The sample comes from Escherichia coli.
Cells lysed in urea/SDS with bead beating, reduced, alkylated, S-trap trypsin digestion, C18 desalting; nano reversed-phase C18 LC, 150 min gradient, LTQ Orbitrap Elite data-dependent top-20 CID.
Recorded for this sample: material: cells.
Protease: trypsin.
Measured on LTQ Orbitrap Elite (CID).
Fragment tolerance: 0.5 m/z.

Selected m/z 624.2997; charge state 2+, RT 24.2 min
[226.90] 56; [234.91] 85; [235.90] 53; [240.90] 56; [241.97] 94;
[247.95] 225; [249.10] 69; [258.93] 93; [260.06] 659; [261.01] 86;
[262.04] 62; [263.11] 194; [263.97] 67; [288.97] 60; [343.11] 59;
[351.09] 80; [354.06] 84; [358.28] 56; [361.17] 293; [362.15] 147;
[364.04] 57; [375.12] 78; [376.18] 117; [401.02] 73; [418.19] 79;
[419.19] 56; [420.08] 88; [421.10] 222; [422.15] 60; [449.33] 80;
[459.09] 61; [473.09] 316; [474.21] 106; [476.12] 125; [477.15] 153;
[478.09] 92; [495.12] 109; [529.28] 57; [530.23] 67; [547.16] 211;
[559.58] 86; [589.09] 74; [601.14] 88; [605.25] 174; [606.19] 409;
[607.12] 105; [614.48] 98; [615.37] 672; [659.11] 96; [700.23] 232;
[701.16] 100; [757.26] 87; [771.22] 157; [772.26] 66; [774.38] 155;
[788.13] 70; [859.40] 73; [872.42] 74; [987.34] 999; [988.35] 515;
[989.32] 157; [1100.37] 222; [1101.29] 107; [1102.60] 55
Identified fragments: y3 = 418.19; y4 = 547.16; b2 = 258.93; y4-H2O = 529.28; y4-NH3 = 530.23; y7-NH3 = 859.40; b2-H2O = 240.90; b3-H2O = 354.06; parent-H2O 2+ = 615.37
Call: EELAEEESRR (prob. 0.90)
Mods: none; Formula: C49H82N16O22; Calculated mass: 1246.5790 Da; Precursor mass error: +4.7 ppm; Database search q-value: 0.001; Source protein: Putative inorganic phosphate export protein YjbB (yjbB, Q8X5Z7); Taxon: Escherichia coli; Neutral mass: 1246.585 Da; Order taken from the database: L3-E6, S8-R10